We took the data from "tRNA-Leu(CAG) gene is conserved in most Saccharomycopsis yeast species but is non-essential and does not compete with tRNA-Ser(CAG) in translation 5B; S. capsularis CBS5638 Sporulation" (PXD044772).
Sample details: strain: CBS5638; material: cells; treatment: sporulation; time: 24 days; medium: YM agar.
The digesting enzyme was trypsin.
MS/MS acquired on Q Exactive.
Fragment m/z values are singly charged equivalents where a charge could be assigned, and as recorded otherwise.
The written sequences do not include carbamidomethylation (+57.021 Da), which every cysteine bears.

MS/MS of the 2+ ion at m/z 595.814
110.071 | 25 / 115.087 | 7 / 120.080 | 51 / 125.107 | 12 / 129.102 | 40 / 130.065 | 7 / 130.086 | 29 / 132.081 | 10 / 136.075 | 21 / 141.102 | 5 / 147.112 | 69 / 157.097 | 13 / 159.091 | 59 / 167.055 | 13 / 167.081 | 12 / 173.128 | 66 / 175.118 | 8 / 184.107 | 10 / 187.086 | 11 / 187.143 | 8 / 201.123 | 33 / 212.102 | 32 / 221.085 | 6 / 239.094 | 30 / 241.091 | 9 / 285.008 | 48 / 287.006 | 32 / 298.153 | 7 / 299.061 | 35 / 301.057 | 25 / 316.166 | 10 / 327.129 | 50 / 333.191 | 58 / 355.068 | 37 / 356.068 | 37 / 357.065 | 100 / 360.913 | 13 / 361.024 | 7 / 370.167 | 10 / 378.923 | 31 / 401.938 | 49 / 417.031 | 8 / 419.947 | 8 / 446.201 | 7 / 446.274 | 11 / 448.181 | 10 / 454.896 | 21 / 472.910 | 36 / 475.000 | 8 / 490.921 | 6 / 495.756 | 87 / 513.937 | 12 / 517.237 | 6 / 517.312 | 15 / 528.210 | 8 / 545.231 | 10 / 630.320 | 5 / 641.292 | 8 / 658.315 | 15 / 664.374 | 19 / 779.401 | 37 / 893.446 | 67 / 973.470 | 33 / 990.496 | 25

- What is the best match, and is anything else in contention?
  LSPNDFALWK
Chance of being right: 99%
Other candidates: none found

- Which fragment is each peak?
  120.080 = imm. F, 129.102 = y1-H2O, 130.086 = y1-NH3, 147.112 = y1, 159.091 = imm. W, 173.128 = a2, 184.107 = PN-CO internal, 201.123 = b2, 212.102 = PN internal, 316.166 = y2-NH3, 327.129 = PND internal, 333.191 = y2, 446.274 = y3, 448.181 = NDFA internal, 495.756 = y8 2+, 517.312 = y4, 545.231 = PNDFA internal, 658.315 = PNDFAL internal, 664.374 = y5, 779.401 = y6, 893.446 = y7, 973.470 = y8-NH3, 990.496 = y8

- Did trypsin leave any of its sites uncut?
  No.